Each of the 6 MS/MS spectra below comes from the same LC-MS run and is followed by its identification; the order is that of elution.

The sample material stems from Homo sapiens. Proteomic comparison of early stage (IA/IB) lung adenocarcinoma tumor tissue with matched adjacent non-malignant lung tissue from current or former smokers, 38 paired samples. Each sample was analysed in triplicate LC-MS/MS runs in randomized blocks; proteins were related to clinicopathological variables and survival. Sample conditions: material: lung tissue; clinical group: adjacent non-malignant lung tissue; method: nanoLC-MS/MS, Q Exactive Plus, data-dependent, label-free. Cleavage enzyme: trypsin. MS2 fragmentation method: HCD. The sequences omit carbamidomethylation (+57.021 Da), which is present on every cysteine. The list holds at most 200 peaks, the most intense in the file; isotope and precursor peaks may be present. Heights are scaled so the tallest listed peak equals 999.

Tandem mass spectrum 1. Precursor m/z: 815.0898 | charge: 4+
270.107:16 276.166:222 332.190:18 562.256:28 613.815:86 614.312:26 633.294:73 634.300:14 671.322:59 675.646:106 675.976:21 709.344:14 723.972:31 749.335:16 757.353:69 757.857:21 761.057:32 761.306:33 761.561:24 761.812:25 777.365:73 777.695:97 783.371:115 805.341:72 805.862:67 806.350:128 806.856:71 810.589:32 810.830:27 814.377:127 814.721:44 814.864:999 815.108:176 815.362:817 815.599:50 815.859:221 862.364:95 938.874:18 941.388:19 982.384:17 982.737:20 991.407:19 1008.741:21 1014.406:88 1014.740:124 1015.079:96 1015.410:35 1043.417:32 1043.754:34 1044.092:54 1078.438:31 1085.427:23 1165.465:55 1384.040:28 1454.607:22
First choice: KSPGDEDDKDCKEEENKSSSEGGDAGNDTR as its M+1 isotope (fairly confident, 90%)
PTMs: only the fixed ones
Order taken from the database: P3-D10, C11-K12, E13-N16, K17-S18, G23-D24, G26-D28, T29-R30
Fragment annotation: 276.17 (y2); 806.35 (y8 isotope); 1014.74 (y28(3+) isotope); 1015.08 (y28(3+) 2nd isotope); 862.36 (y9); 1014.41 (y28(3+)); 633.29 (y6); 805.34 (y8); 1165.47 (y12); 1044.09 (y29(3+) 2nd isotope); 1015.41 (y28(3+) 3rd isotope); 1043.75 (y29(3+) isotope); 761.31 (y28(4+) isotope); 810.59 (precursor-NH3(4+)); 761.06 (y28(4+)); 1043.42 (y29(3+)); 723.97 (y20(3+)); 1078.44 (y11); 562.26 (y5); 761.81 (y28(4+) 3rd isotope); 761.56 (y28(4+) 2nd isotope); 941.39 (y18(2+)); 991.41 (y10); 938.87 (b16(2+)); 270.11 (int(PGD)); 634.30 (y6 isotope)

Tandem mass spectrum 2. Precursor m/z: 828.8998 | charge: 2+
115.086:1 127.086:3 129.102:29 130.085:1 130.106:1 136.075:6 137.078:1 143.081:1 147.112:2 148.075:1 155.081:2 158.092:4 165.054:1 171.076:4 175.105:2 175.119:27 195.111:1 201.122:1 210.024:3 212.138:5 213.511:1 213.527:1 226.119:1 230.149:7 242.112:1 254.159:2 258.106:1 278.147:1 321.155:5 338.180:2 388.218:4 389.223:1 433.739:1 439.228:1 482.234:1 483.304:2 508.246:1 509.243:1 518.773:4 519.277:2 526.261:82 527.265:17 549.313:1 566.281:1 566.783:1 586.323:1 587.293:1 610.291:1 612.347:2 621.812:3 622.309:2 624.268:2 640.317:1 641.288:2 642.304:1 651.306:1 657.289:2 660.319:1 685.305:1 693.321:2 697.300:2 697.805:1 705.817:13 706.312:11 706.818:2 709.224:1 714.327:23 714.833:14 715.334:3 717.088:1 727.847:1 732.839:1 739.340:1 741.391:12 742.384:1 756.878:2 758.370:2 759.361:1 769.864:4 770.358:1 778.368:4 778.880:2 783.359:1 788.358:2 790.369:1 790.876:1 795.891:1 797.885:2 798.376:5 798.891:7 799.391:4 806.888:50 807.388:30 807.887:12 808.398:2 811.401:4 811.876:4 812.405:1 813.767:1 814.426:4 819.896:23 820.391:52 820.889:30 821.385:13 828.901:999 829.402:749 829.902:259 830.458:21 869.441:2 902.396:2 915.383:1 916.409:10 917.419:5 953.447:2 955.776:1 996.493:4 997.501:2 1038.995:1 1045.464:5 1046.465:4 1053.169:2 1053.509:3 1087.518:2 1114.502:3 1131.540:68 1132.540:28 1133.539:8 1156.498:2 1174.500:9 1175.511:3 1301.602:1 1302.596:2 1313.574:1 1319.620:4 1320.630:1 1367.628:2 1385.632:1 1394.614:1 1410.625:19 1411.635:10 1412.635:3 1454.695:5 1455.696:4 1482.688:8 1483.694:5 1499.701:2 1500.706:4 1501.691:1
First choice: TKPREEQFN[+0.9840]STYR (confident, 99%)
PTMs: deamidation on N9
Order taken from the database: P3-R4
Fragment annotation: 828.90 (precursor(2+)); 829.40 (precursor(2+) isotope); 829.90 (precursor(2+) 2nd isotope); 526.26 (y4); 1131.54 (b9); 820.39 (precursor-NH3(2+)); 820.89 (precursor-NH3(2+) isotope); 1132.54 (b9 isotope); 175.12 (y1); 819.90 (precursor-H2O(2+)); 714.33 (y11(2+)); 1410.63 (y11-NH3); 527.27 (y4 isotope); 714.83 (y11(2+) isotope); 705.82 (y11-NH3(2+)); 821.39 (precursor-NH3(2+) 2nd isotope); 741.39 (b6); 706.31 (y11-NH3(2+) isotope); 916.41 (y7); 1411.64 (y11-NH3 isotope); 1174.50 (y9); 1133.54 (b9 2nd isotope); 1482.69 (b12); 230.15 (b2); 136.08 (immonium Y); 1045.46 (y8); 212.14 (b2-H2O); 321.16 (y2-NH3); 1483.69 (b12 isotope); 917.42 (y7 isotope); 1454.70 (a12); 769.86 (y12-NH3(2+)); 1319.62 (b11); 1455.70 (a12 isotope); 778.37 (y12(2+)); 1046.47 (y8 isotope); 158.09 (y1-NH3); 1114.50 (b9-NH3); 1175.51 (y9 isotope); 715.33 (y11(2+) 2nd isotope); 1412.64 (y11-NH3 2nd isotope); 788.36 (y6); 641.29 (y5); 706.82 (y11-NH3(2+) 2nd isotope); 657.29 (y10-NH3(2+)); 338.18 (y2); 624.27 (y5-NH3); 483.30 (b4); 1156.50 (y9-H2O); 612.35 (b5); 1302.60 (b11-NH3); 869.44 (b7); 254.16 (int(PR)); 508.25 (y4-H2O); 1313.57 (y10-NH3); 1320.63 (b11 isotope); 660.32 (b11(2+)); 1301.60 (b11-H2O); 566.28 (b9(2+)); 651.31 (b11-H2O(2+)); 732.84 (b12-H2O(2+)); 439.23 (y3); 566.78 (b9(2+) isotope); 258.11 (int(EQ)); 509.24 (y4-NH3); 137.08 (immonium Y isotope)

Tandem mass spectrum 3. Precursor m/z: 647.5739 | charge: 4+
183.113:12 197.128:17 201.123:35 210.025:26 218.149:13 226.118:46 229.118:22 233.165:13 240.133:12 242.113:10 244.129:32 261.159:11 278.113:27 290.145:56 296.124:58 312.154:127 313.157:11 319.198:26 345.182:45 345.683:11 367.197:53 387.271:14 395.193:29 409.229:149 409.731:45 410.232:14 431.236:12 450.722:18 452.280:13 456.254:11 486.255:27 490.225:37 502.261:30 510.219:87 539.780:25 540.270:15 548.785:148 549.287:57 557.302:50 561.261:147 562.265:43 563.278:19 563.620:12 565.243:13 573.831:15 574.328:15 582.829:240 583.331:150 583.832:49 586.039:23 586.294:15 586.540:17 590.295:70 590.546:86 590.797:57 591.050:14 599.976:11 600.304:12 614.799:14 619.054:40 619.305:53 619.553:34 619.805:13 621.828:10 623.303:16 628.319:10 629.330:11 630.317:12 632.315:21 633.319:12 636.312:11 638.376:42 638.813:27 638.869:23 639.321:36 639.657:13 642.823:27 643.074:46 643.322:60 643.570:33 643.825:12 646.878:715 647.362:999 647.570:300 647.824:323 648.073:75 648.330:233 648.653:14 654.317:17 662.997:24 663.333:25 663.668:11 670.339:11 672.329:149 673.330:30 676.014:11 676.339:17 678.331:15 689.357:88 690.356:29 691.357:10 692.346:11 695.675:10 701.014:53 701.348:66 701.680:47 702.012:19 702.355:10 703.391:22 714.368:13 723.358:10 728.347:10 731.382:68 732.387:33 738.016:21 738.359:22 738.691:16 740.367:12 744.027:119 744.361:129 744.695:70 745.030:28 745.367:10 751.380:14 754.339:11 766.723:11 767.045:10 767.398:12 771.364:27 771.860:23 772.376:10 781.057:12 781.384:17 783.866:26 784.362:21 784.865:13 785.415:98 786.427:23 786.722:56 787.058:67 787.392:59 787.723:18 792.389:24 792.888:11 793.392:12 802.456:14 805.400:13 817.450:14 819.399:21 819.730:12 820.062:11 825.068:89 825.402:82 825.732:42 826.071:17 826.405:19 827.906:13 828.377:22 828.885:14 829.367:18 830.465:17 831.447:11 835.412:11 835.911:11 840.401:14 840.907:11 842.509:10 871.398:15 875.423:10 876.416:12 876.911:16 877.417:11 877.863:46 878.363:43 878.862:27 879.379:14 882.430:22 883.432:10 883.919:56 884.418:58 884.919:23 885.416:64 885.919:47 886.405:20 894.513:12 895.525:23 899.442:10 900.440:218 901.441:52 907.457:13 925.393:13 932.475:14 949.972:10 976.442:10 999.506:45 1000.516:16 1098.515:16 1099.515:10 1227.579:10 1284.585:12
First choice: LDKENALDRAEQAEADKKAAEDR as its M+1 isotope (fairly confident, 90%)
PTMs: none
Order taken from the database: L7-D8, R9-E11, A13-E14, A20-E21, D22-R23
Fragment annotation: 900.44 (b8 isotope); 409.23 (y7(2+)); 672.33 (y6-NH3); 561.26 (y5); 744.36 (y20(3+) isotope); 744.03 (y20(3+)); 825.07 (y22(3+)); 689.36 (y6); 590.55 (y21(4+) isotope); 825.40 (y22(3+) isotope); 590.30 (y21(4+)); 744.70 (y20(3+) 2nd isotope); 787.06 (y21(3+) isotope); 701.35 (y19(3+) isotope); 885.42 (b16(2+)); 643.32 (precursor-H2O(4+) 2nd isotope); 787.39 (y21(3+) 2nd isotope); 590.80 (y21(4+) 2nd isotope); 290.15 (y2); 786.72 (y21(3+)); 619.31 (y22(4+) isotope); 701.01 (y19(3+)); 901.44 (b8 2nd isotope); 885.92 (b16(2+) isotope); 701.68 (y19(3+) 2nd isotope); 643.07 (precursor-H2O(4+) isotope); 409.73 (y7(2+) isotope); 345.18 (y6(2+)); 562.27 (y5 isotope); 825.73 (y22(3+) 2nd isotope); 619.05 (y22(4+)); 490.23 (y4); 639.32 (y17(3+)); 201.12 (a2); 619.55 (y22(4+) 2nd isotope); 643.57 (precursor-H2O(4+) 3rd isotope); 673.33 (y6-NH3 isotope); 502.26 (y9(2+)); 690.36 (y6 isotope); 745.03 (y20(3+) 3rd isotope); 486.26 (b4); 642.82 (precursor-H2O(4+)); 783.87 (b14-NH3(2+)); 663.33 (y18(3+) isotope); 663.00 (y18(3+)); 792.39 (b14(2+)); 229.12 (b2); 784.36 (b14-NH3(2+) isotope); 702.01 (y19(3+) 3rd isotope); 563.28 (y15(3+)); 787.72 (y21(3+) 3rd isotope); 826.07 (y22(3+) 3rd isotope); 876.91 (b16-NH3(2+)); 410.23 (y7(2+) 2nd isotope); 591.05 (y21(4+) 3rd isotope); 817.45 (y7); 932.48 (y8); 784.87 (b14-NH3(2+) 2nd isotope); 619.81 (y22(4+) 3rd isotope); 639.66 (y17(3+) isotope); 827.91 (b15(2+)); 876.42 (b16-H2O(2+)); 793.39 (b14(2+) 2nd isotope); 767.40 (b7-NH3); 345.68 (y6(2+) isotope); 456.25 (int(ALDR)); 676.01 (b18(3+)); 877.42 (b16-NH3(2+) isotope); 663.67 (y18(3+) 2nd isotope); 792.89 (b14(2+) isotope); 835.91 (y15-H2O(2+) isotope); 692.35 (b12(2+)); 835.41 (y15-H2O(2+)); 899.44 (b8); 628.32 (b11(2+)); 691.36 (y6 2nd isotope)

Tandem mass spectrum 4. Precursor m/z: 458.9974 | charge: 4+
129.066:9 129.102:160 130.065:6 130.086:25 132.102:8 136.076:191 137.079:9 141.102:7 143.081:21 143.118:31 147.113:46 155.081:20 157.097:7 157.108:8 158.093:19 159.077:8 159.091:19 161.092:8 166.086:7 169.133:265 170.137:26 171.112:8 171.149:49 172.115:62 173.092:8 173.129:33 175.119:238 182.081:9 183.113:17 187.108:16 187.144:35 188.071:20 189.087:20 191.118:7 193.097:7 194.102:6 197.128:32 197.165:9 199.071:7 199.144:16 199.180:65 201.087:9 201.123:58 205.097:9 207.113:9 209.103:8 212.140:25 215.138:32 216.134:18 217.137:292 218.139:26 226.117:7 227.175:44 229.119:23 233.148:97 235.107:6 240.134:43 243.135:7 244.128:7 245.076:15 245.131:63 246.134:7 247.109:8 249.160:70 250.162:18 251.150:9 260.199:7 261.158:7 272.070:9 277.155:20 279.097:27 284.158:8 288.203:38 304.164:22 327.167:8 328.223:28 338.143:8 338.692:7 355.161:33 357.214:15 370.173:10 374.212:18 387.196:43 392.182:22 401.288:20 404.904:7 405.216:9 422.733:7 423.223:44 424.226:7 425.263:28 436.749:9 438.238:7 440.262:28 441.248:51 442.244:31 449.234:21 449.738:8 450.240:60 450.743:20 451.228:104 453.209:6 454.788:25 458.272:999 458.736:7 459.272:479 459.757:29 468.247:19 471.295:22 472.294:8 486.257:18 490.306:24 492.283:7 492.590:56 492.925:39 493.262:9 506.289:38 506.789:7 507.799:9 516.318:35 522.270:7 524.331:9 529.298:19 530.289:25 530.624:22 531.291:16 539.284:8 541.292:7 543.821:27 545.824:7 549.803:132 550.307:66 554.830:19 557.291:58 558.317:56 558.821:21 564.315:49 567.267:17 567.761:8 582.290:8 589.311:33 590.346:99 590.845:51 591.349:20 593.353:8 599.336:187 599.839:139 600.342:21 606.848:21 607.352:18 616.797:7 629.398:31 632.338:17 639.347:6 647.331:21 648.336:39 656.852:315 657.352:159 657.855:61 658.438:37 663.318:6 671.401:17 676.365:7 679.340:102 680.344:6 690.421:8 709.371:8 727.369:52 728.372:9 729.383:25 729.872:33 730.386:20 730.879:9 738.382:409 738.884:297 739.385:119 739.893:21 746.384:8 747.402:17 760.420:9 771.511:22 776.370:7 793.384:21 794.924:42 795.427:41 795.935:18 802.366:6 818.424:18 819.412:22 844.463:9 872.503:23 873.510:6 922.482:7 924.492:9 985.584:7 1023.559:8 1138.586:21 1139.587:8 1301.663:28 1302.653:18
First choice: LMIYDVSKRPSGVPDR (confident, 99%)
PTMs: none
Order taken from the database: L1-M2, P10-V13, P14-D15
Fragment annotation: 738.38 (y13(2+)); 656.85 (y12(2+)); 738.88 (y13(2+) isotope); 217.14 (a2); 169.13 (int(VP-CO)); 175.12 (y1); 136.08 (immonium Y); 599.34 (y11(2+)); 129.10 (int(GV-CO)); 657.35 (y12(2+) isotope); 599.84 (y11(2+) isotope); 549.80 (y10(2+)); 739.39 (y13(2+) 2nd isotope); 249.16 (int(IY-CO)); 550.31 (y10(2+) isotope); 245.13 (b2); 657.86 (y12(2+) 2nd isotope); 492.59 (y13(3+)); 727.37 (y7); 387.20 (y3); 794.92 (y14(2+)); 795.43 (y14(2+) isotope); 492.93 (y13(3+) isotope); 648.34 (y12-NH3(2+)); 506.29 (y9(2+)); 729.87 (y13-NH3(2+)); 197.13 (int(VP)); 442.24 (y8(2+)); 279.10 (int(YD)); 170.14 (int(VP-CO) isotope); 218.14 (a2 isotope); 530.29 (y14(3+)); 729.38 (y13-H2O(2+)); 392.18 (int(IYD)); 530.62 (y14(3+) isotope); 600.34 (y11(2+) 2nd isotope); 739.89 (y13(2+) 3rd isotope); 277.16 (int(IY)); 158.09 (y1-NH3); 216.13 (int(SK)); 795.94 (y14(2+) 2nd isotope); 250.16 (int(IY-CO) isotope); 187.11 (int(VS)); 370.17 (y3-NH3); 728.37 (y7 isotope); 493.26 (y13(3+) 2nd isotope); 137.08 (immonium Y isotope); 709.37 (y7-H2O); 157.11 (y1-H2O); 226.12 (int(SGV-H2O)); 541.29 (y10-NH3(2+)); 246.13 (b2 isotope); 438.24 (y12(3+)); 244.13 (int(SGV)); 506.79 (y9(2+) isotope); 157.10 (int(GV))

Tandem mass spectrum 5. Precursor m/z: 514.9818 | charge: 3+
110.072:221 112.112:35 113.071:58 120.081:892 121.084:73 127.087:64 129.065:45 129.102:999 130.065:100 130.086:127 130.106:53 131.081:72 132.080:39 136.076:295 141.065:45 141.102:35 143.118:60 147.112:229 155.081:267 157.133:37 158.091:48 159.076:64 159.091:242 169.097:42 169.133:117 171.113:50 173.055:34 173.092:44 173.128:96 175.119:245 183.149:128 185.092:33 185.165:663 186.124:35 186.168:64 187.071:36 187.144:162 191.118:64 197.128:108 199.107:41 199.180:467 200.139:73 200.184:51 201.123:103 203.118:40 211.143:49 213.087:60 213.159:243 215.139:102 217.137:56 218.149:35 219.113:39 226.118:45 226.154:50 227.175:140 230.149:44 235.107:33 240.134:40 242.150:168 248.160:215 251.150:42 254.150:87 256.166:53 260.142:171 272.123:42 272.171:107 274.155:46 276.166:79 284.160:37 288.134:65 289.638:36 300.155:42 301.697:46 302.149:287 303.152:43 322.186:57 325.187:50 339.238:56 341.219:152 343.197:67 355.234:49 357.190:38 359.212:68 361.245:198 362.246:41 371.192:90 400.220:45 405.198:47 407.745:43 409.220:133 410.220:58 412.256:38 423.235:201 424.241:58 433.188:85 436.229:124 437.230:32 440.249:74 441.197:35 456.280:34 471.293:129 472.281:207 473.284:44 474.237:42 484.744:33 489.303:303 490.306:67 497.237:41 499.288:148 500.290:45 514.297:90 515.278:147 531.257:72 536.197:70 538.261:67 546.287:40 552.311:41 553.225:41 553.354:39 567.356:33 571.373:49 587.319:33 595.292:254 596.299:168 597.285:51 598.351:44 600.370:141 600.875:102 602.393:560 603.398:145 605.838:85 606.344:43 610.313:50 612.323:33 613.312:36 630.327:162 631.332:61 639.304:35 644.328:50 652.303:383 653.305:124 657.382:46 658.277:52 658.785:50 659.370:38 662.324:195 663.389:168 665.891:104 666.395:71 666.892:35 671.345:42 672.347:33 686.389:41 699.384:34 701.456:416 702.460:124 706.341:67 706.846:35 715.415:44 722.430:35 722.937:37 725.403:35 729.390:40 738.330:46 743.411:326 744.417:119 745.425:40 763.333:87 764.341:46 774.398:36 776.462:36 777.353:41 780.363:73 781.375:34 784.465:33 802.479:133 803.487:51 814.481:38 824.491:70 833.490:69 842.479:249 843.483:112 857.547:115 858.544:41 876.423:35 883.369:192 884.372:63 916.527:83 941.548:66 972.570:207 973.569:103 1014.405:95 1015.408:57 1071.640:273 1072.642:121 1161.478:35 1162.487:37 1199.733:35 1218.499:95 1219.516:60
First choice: VLMKVDGVVIQLTK (confident, 99%)
PTMs: none
Order taken from the database: none
Fragment annotation: 129.10 (y1-H2O); 185.17 (a2); 602.39 (y5); 701.46 (y6); 743.41 (b7); 489.30 (y4); 1071.64 (y10); 842.48 (b8); 213.16 (b2); 147.11 (y1); 248.16 (y2); 472.28 (y4-NH3); 972.57 (y9); 361.25 (y3); 341.22 (int(VIQ)); 603.40 (y5 isotope); 600.37 (y11(2+)); 471.29 (y4-H2O); 130.09 (y1-NH3); 702.46 (y6 isotope); 1072.64 (y10 isotope); 744.42 (b7 isotope); 857.55 (y8); 843.48 (b8 isotope); 665.89 (y12(2+)); 973.57 (y9 isotope); 600.88 (y11(2+) isotope); 371.19 (int(VDGV)); 666.40 (y12(2+) isotope); 359.21 (int(MKV)); 343.20 (int(KVD)); 490.31 (y4 isotope); 941.55 (b9); 186.17 (a2 isotope); 256.17 (int(GVV)); 130.11 (y1-H2O isotope); 355.23 (int(IQL)); 301.70 (y5(2+)); 657.38 (y12-NH3(2+)); 400.22 (int(KVDG)); 715.42 (a7); 230.15 (y2-H2O); 473.28 (y4-NH3 isotope); 474.24 (int(MKVD)); 272.12 (int(VDG)); 858.54 (y8 isotope); 686.39 (b6); 362.25 (y3 isotope); 745.43 (b7 2nd isotope); 553.35 (b5-H2O); 814.48 (a8); 722.94 (y13(2+) isotope); 666.89 (y12(2+) 2nd isotope); 722.43 (y13(2+)); 725.40 (b7-H2O); 1199.73 (y11); 456.28 (int(IQLT))

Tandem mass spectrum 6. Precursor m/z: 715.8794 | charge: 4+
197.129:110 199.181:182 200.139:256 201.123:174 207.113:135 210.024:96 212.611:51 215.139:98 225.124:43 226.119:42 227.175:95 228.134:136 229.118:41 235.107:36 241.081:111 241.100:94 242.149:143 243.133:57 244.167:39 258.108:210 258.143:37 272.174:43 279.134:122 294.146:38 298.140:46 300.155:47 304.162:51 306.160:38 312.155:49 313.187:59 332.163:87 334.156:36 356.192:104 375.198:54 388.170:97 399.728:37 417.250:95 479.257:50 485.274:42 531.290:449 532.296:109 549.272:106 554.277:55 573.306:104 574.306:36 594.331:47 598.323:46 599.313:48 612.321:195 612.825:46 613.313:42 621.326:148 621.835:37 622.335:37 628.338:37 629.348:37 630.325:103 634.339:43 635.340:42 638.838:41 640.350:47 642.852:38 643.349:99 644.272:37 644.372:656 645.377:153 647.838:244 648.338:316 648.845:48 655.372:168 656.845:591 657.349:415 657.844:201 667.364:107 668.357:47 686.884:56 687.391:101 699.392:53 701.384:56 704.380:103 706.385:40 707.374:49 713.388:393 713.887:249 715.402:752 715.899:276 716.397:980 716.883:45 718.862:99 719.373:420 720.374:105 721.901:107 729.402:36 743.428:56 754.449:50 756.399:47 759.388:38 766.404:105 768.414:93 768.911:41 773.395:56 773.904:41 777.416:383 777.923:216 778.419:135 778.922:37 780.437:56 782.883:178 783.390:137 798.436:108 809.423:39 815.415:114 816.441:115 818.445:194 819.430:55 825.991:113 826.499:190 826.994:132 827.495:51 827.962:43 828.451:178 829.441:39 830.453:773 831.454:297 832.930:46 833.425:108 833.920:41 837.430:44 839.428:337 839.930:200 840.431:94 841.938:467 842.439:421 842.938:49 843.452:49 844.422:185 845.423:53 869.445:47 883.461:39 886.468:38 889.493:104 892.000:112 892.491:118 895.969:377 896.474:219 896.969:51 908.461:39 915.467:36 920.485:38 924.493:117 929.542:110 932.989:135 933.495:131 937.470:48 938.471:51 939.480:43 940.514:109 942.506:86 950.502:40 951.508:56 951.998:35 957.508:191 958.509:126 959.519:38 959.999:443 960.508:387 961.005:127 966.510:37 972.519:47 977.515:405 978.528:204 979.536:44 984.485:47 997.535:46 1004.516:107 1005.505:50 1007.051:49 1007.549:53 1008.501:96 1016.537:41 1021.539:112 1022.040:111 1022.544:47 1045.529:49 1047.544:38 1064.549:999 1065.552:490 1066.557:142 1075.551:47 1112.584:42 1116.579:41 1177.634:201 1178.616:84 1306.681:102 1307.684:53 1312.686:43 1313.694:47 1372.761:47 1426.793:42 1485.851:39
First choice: VTKLDRDPASGTALQEISFWLNLER as its M+1 isotope (fairly confident, 90%)
PTMs: none
Order taken from the database: V1-T2, L4-D7, P8-T12, E24-R25
Fragment annotation: 1064.55 (y8); 830.45 (y6); 644.37 (y5); 656.85 (b13(2+)); 1065.55 (y8 isotope); 841.94 (b16(2+)); 531.29 (y4); 842.44 (b16(2+) isotope); 657.35 (b13(2+) isotope); 977.52 (y7); 713.39 (b14(2+)); 777.42 (b15(2+)); 648.34 (b13-NH3(2+)); 831.45 (y6 isotope); 200.14 (int(LN-CO)); 713.89 (b14(2+) isotope); 647.84 (b13-H2O(2+)); 777.92 (b15(2+) isotope); 258.11 (int(QE)); 1177.63 (y9); 612.32 (b12-H2O(2+)); 844.42 (y22(3+)); 828.45 (b7); 201.12 (b2); 645.38 (y5 isotope); 621.33 (b12(2+)); 242.15 (int(LQ)); 1066.56 (y8 2nd isotope); 228.13 (int(LN)); 207.11 (int(SF-CO)); 778.42 (b15(2+) 2nd isotope); 932.99 (b18-H2O(2+)); 933.50 (b18-H2O(2+) isotope); 532.30 (y4 isotope); 833.43 (b16-NH3(2+)); 704.38 (b14-H2O(2+)); 1306.68 (y10); 215.14 (int(EI-CO)); 417.25 (y3); 768.41 (b15-H2O(2+)); 313.19 (int(ALQ)); 243.13 (int(EI)); 1307.68 (y10 isotope); 304.16 (y2); 842.94 (b16(2+) 2nd isotope); 599.31 (b17(3+)); 1313.69 (b13 isotope); 612.83 (b12-H2O(2+) isotope); 832.93 (b16-H2O(2+)); 225.12 (int(EI-H2O)); 1312.69 (b13); 768.91 (b15-H2O(2+) isotope); 1016.54 (y18(2+)); 229.12 (int(LD)); 833.92 (b16-NH3(2+) isotope); 306.16 (int(FW-CO)); 778.92 (b15(2+) 3rd isotope); 628.34 (b18(3+)); 235.11 (int(SF)); 334.16 (int(FW))